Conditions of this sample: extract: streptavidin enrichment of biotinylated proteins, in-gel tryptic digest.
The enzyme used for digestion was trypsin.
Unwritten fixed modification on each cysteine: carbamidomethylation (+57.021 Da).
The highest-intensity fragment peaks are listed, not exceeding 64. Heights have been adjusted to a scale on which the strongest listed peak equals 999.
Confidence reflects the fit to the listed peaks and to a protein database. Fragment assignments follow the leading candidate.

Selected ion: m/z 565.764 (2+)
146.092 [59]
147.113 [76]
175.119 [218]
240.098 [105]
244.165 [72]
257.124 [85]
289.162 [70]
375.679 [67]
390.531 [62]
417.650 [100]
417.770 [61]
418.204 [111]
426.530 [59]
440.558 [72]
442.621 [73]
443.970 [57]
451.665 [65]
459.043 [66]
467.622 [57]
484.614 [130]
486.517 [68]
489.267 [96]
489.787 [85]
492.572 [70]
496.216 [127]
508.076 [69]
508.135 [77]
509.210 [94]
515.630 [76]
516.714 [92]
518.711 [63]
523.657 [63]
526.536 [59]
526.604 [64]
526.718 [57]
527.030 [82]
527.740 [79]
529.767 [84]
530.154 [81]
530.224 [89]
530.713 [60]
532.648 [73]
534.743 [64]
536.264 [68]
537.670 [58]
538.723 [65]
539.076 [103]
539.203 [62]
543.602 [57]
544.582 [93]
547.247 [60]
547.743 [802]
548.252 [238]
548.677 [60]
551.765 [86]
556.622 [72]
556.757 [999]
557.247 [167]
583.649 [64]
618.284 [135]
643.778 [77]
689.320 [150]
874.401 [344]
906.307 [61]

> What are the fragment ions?
175.119	y1
289.162	y3
418.204	y4
547.247	y5
618.284	y6
689.320	y7
874.401	y9
257.124	b2
530.224	y5-NH3
240.098	b2-NH3
496.216	b5-NH3
556.757	precursor-H2O++
557.247	precursor-NH3++

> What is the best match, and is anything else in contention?
QQGQAAEEGGR
Confidence: very high

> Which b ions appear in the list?
b2.

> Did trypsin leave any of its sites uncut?
No, none.

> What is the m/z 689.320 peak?
m/z 689.320, ion y7, the last 7 residues (AAEEGGR), charge 1+.

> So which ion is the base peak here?
m/z 556.757 is identified as precursor-H2O++, representing the whole peptide after loss of water.